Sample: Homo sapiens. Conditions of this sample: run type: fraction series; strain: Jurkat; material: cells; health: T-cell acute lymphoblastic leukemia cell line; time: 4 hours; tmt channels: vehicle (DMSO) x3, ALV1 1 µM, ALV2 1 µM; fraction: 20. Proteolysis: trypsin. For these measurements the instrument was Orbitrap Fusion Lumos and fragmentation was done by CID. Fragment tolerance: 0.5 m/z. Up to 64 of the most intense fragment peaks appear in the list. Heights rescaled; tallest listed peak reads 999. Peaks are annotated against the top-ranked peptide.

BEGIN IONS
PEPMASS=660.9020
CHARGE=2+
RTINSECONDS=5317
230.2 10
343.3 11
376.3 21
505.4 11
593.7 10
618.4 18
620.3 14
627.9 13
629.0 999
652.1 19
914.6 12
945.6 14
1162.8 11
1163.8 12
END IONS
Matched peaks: {"376.3": "y1", "505.4": "y2", "618.4": "y3", "343.3": "b1", "945.6": "b6"}
Proposed peptide: (tmt)-LM(ox)NVIEK(tmt)
ID confidence: 90%
Lower-ranked matches: none
Formula: C53[13C]8H107N11[15N]2O16S
Intensity explained: 6%
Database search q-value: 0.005
Order not shown by the fragments: M2-V4